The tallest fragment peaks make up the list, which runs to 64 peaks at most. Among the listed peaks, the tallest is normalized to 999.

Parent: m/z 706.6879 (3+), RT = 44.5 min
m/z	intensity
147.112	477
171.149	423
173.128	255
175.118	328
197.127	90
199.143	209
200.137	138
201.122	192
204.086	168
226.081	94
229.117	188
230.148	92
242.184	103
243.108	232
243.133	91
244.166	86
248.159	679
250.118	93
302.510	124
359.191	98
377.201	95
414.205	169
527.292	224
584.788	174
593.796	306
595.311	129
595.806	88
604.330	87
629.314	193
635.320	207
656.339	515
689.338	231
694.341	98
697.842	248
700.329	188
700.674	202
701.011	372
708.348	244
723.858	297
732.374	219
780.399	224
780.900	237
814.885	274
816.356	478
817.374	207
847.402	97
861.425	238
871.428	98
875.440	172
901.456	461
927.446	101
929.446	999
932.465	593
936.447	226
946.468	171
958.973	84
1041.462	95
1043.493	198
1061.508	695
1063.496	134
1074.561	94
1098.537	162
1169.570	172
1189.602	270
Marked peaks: y1 147.112, y2-H2O 230.148, int. LK 242.184, int. QN 243.108, int. EI 243.133, y2 248.159, y3-H2O 359.191, y3 377.201, b3 414.205, b4 527.292, b9-H2O 2+ 584.788, b9 2+ 593.796, y5 604.330, b10 2+ 629.314, b5 656.339, precursor-NH3 3+ 701.011, b13 2+ 814.885, y7 861.425, b14 2+ 871.428, a7 901.456, b7 929.446, y8 932.465, y9-H2O 1043.493, y9 1061.508, y10 1189.602
Plausible peptides:
- RQEIEC[Carbamidomethyl]LKEAEQNLETK	firm, 99%
Mods: carbamidomethylation on C6 | Elemental formula: C87H148N26O33S | Monoisotopic mass: 2117.0423 Da | Explained intensity: 52% | Backbone bonds with an ion: 12 of 16 | Species: Nasonia vitripennis

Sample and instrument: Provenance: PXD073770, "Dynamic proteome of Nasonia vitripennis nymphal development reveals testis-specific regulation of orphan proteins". Sampled organism(s): Nasonia vitripennis. Digestion of the proteins employed trypsin. Source instrument: Q Exactive HF.